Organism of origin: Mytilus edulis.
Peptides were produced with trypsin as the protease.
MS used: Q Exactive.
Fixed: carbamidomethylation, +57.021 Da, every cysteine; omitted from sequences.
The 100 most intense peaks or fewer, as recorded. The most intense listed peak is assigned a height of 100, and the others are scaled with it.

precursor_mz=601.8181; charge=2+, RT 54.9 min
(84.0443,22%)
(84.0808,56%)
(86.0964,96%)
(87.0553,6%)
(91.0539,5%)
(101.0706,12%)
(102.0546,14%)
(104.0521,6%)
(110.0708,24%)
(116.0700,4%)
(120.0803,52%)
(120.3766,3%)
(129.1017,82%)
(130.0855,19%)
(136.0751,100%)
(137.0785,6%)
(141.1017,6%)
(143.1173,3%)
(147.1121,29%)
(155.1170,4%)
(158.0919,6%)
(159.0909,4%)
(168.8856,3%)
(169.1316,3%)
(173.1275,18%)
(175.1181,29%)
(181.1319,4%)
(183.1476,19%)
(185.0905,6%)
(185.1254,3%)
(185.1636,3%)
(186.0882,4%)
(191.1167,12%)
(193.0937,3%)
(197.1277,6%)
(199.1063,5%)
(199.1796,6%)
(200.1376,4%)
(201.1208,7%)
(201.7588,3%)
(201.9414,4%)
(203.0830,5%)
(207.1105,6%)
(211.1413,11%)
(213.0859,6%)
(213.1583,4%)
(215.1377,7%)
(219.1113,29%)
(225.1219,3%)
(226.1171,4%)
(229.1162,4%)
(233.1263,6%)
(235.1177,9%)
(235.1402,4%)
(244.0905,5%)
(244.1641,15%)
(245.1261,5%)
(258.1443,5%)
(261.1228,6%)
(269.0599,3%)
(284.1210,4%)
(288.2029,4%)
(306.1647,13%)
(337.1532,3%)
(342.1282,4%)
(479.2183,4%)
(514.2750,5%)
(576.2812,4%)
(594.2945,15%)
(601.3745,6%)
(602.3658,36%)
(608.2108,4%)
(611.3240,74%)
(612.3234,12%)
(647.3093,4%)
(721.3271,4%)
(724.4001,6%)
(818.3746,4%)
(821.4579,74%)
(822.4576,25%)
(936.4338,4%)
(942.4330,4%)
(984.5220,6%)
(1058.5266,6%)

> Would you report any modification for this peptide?
No, nothing to report.

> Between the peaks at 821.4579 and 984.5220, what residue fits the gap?
The difference is 163.0641, which corresponds to tyrosine (Y), residue mass 163.0633.

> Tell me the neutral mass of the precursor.
1201.622 Da, the result of (m/z minus 1.00728) times 2.

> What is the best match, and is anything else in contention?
{"FAYPIPHTTR": "firm"}

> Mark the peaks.
- 86.0964: L/I immonium
- 110.0708: H immonium
- 120.0803: F immonium
- 136.0751: Y immonium
- 137.0785: Y immonium+i
- 158.0919: y1-17
- 175.1181: y1
- 183.1476: internal-PI-28
- 191.1167: a2
- 211.1413: internal-PI
- 219.1113: b2
- 233.1263: internal-YP-28
- 235.1177: internal-PH
- 261.1228: internal-YP
- 306.1647: y5^2
- 514.2750: y4
- 594.2945: y5-17
- 611.3240: y5
- 612.3234: y5+i
- 724.4001: y6
- 821.4579: y7
- 822.4576: y7+i
- 984.5220: y8

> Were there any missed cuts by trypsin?
Missed sites: 0.